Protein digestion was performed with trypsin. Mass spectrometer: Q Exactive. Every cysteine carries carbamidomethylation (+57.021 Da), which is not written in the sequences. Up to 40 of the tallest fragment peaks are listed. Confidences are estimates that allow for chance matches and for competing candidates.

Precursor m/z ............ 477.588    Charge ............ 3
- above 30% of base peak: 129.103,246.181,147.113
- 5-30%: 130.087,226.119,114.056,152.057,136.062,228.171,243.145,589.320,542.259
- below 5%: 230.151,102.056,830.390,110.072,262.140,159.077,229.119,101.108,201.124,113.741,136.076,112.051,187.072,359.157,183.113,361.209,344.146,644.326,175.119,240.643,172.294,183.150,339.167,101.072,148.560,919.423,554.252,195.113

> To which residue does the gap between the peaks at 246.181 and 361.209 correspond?
The gap equals 115.028 and corresponds to aspartate (D), which has a residue mass of 115.027.

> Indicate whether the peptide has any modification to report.
Yes, it bears acetylation on the N-terminus.

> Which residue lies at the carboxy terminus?
That is lysine (K).

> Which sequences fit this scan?
  (ac)-ANKGEATKVEDVK (0.99)

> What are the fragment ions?
101.108 -> immonium K; 102.056 -> immonium E; 114.056 -> b1; 129.103 -> y1-H2O; 130.087 -> y1-NH3; 147.113 -> y1; 159.077 -> int GE-CO; 187.072 -> int GE; 201.124 -> int VE-CO; 228.171 -> y2-H2O; 229.119 -> int VE; 230.151 -> int TK; 243.145 -> int NK; 246.181 -> y2; 339.167 -> b3-NH3; 344.146 -> int VED; 359.157 -> int GEAT; 361.209 -> y3; 542.259 -> b5; 589.320 -> y5

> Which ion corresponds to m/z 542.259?
The signal at m/z 542.259 corresponds to b5, namely the first 5 residues (ANKGE), charge 1+.

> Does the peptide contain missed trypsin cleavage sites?
Yes: after K3 and K8 (2 in all).